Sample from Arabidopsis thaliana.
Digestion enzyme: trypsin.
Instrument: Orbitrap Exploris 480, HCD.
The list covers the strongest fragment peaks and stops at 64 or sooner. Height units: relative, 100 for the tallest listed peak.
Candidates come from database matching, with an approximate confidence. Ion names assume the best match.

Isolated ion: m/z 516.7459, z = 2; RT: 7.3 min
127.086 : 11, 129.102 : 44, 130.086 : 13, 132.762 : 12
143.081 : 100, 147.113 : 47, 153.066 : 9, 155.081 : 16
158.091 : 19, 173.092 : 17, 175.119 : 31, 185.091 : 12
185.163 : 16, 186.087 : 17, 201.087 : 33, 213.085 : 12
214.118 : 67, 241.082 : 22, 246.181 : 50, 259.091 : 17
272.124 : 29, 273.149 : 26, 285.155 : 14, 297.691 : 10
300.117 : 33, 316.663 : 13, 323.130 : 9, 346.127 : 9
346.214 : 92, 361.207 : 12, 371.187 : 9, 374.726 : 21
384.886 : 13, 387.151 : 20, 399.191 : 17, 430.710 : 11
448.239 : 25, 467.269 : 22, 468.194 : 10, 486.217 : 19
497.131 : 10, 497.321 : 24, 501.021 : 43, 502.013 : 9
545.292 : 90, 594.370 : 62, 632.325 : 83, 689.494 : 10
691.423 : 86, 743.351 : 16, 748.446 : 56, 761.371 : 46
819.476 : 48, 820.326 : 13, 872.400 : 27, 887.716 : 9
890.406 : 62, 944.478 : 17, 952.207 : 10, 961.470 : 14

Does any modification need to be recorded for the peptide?
No.

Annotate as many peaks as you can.
y(1) +K 147.11; y(2) +V 246.18; y(3) +D 361.21; y(4) +S 448.24; y(5) +P 545.29; y(5)^2 273.15; y(6) +S 632.33; y(6)^2 316.66; y(7) +E 761.37; y(8) +E 890.41; b(2) +AA 143.08; b(3) +E 272.12; y(1)-H2O 129.10; y(1)-NH3 130.09; y(7)-H2O 743.35; y(8)-H2O 872.40; int. PSD 300.12; int. SPSD 387.15

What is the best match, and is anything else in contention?
AAEESPSDVK
Reliability: confident
Other candidates: none close
Likely interfering peptide: VNAGPPPPKR, charge 2, m/z 516.80; its peaks: y(1) 175.12; b(2) 214.12; b(3) 285.16; y(4) 497.32; y(5) 594.37; y(6) 691.42; y(7) 748.45